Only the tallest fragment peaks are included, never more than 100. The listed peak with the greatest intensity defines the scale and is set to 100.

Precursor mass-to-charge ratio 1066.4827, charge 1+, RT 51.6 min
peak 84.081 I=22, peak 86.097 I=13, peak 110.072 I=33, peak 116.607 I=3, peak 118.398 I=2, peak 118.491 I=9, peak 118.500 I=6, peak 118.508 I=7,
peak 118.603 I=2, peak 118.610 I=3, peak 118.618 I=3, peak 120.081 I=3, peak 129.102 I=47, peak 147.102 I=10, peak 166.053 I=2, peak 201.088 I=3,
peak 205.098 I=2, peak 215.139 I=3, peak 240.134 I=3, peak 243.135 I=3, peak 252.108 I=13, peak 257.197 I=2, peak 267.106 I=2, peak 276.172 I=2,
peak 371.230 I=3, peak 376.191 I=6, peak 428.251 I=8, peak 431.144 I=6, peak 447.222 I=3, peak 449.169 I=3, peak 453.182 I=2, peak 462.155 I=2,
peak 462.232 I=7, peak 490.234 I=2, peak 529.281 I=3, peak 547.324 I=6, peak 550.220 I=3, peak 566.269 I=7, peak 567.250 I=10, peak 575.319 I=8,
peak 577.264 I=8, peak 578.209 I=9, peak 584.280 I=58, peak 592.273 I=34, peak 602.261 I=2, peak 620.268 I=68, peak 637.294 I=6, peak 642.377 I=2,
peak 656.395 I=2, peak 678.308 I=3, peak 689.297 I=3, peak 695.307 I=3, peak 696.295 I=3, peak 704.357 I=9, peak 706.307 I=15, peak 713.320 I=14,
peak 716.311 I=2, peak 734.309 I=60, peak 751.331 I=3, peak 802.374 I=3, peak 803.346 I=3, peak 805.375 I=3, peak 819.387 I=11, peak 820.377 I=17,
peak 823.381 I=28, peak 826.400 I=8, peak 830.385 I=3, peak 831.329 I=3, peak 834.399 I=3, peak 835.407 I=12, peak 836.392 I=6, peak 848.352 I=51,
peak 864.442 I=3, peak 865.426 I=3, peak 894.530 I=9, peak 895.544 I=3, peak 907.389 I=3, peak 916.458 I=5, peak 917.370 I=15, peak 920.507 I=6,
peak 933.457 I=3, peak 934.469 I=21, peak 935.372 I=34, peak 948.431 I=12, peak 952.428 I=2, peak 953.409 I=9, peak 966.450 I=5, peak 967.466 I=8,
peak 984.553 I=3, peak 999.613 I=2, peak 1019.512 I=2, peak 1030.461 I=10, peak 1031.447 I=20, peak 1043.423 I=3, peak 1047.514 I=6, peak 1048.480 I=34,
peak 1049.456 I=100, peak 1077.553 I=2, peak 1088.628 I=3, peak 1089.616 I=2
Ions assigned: y4 at 447.222, y5 +H at 584.280, y6 +E at 713.320, y7 +L at 826.400, b5 at 620.268, b6 +N at 734.309, b7 +N at 848.352, b8 +S at 935.372, y5-H2O at 566.269, y5-NH3 at 567.250, y6-H2O at 695.307, y6-NH3 at 696.295, b5-H2O at 602.261, b6-H2O at 716.311, b7-NH3 at 831.329, b8-H2O at 917.370, a5 at 592.273, a8 at 907.389, parent-H2O at 1048.480, parent-NH3 at 1049.456, internal EL-CO at 215.139, internal EL at 243.135, internal HN at 252.108, internal EH at 267.106, internal HNNS at 453.182, immonium L/I at 86.097, immonium H at 110.072
Rank 1: [-17.0265]-QELEHNNSL (prob. 99%)
Modified residues: cyclisation to pyroglutamate on the N-terminus
Formula: C44H67N13O18
Theoretical neutral mass: 1065.4727 Da
Share of listed intensity explained: 55%
Backbone bonds with an ion: 7 of 8
Taxon: Homo sapiens
Residues whose order the peaks leave open: Q1-E2

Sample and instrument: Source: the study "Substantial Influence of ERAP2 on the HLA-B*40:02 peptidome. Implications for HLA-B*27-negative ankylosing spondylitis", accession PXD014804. Sample source (organism): Homo sapiens. Experimental condition: strain: HMy2.C1R transfected with HLA-B*40:02; material: B lymphoblastoid cells; extract: HLA class I-bound peptides (W6/32 immunoaffinity, acid elution). Note that the peptides were measured with no protease digestion. Note that the data were acquired on Q Exactive with HCD fragmentation.